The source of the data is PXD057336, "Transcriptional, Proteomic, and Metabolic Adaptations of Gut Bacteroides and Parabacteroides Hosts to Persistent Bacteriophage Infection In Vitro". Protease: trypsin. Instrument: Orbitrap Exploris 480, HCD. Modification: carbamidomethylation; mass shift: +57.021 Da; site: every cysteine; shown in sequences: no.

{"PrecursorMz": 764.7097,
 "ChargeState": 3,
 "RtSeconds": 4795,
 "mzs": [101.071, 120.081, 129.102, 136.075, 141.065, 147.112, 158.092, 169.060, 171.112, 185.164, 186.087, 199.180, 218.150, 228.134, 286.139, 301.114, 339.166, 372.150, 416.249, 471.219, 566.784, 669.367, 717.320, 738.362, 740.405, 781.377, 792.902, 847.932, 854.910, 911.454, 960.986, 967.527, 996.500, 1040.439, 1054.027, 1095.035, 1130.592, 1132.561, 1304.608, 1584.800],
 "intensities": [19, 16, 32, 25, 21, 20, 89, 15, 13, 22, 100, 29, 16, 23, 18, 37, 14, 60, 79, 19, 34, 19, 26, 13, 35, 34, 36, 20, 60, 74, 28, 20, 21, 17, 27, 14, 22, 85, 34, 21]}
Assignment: NADAVLFSAVGDPKFDNDPTAK - high, 99%
Calculated mass: 2291.1070 Da
Mass error: +0.1 ppm
Share of listed intensity explained: 74%
Backbone bonds with an ion: 11 of 21
Observed mass: 2291.107 Da
Residues whose order the peaks leave open: N1-A2, S8-V10, G11-D12, P13-D18, P19-T20
Assignments:
- Imm-F, 120.081
- y1-H2O, 129.102
- y1, 147.112
- a2, 158.092
- b2-NH3, 169.060
- AV internal, 171.112
- b2, 186.087
- y2, 218.150
- AVG internal, 228.134
- DAV internal, 286.139
- b3, 301.114
- b4, 372.150
- y4, 416.249
- b5, 471.219
- y10^2+, 566.784
- PKFDND internal, 717.320
- y15^2+, 781.377
- y16^2+, 854.910
- y17^2+, 911.454
- y18^2+, 960.986
- y19^2+, 996.500
- y20^2+, 1054.027
- y10, 1132.561
- y12, 1304.608
Another precursor seems to contribute: IIQQVQPDEIYNLAAQSHVK (3+), giving y6 669.367, y7 740.405, y9 967.527, y10 1130.592, y14 1584.800